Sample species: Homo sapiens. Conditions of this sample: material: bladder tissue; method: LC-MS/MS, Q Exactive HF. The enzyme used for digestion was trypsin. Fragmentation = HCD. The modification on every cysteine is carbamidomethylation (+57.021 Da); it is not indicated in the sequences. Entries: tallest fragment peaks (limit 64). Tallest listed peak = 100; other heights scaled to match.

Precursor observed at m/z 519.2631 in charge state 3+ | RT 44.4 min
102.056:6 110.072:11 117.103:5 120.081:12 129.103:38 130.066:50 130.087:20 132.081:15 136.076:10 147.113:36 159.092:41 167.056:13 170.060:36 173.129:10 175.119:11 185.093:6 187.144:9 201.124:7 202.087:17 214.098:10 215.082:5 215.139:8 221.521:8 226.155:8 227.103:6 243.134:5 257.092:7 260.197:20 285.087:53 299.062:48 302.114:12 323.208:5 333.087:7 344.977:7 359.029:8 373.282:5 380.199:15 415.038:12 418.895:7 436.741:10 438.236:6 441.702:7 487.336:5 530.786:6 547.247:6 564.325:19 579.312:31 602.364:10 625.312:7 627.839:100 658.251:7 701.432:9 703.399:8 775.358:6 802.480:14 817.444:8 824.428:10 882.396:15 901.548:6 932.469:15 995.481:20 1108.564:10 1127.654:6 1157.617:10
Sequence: WDPPKDNGGSEILK
ID confidence: 0.99
Modifications: none
Precursor mass error: -0.2 ppm
Source protein: Fibronectin type III domain-containing protein 3B (FNDC3B, Q53EP0)
Measured neutral mass: 1554.767 Da
Interpreted peaks: 627.839 y12^2; 159.092 immonium W; 129.103 y1-H2O; 147.113 y1; 579.312 y11^2; 260.197 y2; 130.087 y1-NH3; 932.469 y9; 302.114 b2; 1157.617 y11; 187.144 y3^2; 703.399 y7; 817.444 y8; 418.895 y12^3; 438.236 int(DPPK); 102.056 immonium E; 530.786 y10^2; 373.282 y3; 323.208 int(PPK)